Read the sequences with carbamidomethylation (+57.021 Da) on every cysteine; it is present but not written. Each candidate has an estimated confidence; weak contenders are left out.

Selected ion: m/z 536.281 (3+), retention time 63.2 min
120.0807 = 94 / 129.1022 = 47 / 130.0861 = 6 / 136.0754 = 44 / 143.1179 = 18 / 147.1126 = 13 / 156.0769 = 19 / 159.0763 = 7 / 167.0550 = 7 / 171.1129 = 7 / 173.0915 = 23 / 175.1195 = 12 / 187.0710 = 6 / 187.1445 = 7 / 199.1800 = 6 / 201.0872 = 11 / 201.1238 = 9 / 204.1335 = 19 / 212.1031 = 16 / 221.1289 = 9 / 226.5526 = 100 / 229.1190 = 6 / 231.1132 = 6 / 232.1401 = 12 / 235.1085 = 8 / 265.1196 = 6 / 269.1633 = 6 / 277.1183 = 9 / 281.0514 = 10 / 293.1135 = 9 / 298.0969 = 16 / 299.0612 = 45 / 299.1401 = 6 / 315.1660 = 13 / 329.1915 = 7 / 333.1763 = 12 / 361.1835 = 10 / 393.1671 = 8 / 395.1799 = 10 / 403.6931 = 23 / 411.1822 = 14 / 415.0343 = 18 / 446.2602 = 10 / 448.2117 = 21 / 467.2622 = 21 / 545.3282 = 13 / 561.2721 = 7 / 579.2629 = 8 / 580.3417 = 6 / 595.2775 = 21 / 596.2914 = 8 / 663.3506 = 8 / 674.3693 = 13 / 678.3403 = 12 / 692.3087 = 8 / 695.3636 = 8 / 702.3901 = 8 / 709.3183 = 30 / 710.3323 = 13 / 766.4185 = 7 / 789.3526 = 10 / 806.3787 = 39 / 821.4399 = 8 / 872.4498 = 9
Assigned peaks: 120.0807 -> imm. F, 175.1195 -> y(1), 232.1401 -> y(2), 361.1835 -> y(3), 395.1799 -> y(7)-NH3 2+, 403.6931 -> y(7) 2+, 448.2117 -> y(4), 561.2721 -> y(10) 2+, 595.2775 -> y(5), 692.3087 -> y(6)-NH3, 702.3901 -> b(6), 709.3183 -> y(6), 789.3526 -> y(7)-NH3, 806.3787 -> y(7)
Peptide: MKLIESVPNFSEGR [99%]
Elemental formula: C70H115N19O22S
Explained intensity: 30%
Precursor neutral mass: 1605.821 Da

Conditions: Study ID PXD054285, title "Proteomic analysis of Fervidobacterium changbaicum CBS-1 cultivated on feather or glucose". Taxonomy: Fervidobacterium changbaicum. The sample: strain: CBS-1; genome: CP026721. The protease here was trypsin. The spectra were recorded on Orbitrap Exploris 480.